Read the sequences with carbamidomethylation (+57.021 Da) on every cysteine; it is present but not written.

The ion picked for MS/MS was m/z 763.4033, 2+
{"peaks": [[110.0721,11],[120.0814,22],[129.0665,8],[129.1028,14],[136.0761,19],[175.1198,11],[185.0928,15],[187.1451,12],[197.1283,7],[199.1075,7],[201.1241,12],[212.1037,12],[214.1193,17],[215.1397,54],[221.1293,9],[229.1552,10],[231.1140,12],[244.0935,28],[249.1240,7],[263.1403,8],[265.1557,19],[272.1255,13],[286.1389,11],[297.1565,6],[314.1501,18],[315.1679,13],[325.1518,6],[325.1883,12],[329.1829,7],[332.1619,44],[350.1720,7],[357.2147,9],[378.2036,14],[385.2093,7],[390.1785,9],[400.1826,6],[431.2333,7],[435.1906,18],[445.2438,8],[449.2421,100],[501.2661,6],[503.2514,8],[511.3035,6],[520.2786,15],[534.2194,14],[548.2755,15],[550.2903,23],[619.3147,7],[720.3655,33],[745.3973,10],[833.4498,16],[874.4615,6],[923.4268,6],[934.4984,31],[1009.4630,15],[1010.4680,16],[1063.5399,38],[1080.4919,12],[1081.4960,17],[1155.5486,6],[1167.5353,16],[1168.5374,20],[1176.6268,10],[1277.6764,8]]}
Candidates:
* FTTIETITNATSAR 99%
Chemical formula: C65H108N18O24
Precursor error: +8.9 ppm
Intensity explained: 27%
Bonds covered: 8 of 13
Source protein: Glucose-6-phosphate isomerase (NEMVEDRAFT_v1g189712, A7SGU1)
Protein positions: 213-226
Organism: Nematostella vectensis
Neutral mass: 1524.792 Da
Order not shown by the fragments: F1-T2, N9-A13
Interpreted peaks: Imm-F 120.0814 | y1 175.1198 | a2 221.1293 | b2-H2O 231.1140 | b2 249.1240 | internal ITN 329.1829 | b3-H2O 332.1619 | b3 350.1720 | b4-H2O 445.2438 | y6 619.3147 | y7 720.3655 | y8 833.4498 | y9 934.4984 | y10 1063.5399 | y11 1176.6268 | y12 1277.6764

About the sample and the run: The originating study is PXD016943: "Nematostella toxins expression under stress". Sample source (organism): Nematostella vectensis. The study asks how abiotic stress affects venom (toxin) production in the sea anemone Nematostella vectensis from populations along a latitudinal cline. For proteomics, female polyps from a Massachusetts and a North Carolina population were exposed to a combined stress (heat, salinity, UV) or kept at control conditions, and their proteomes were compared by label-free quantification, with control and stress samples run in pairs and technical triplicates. Experimental condition: material: whole polyps (3 females pooled); strain: North Carolina population; treatment: control (20 °C, normal conditions). The protease here was trypsin. Recorded with HCD fragmentation (instrument: Q Exactive).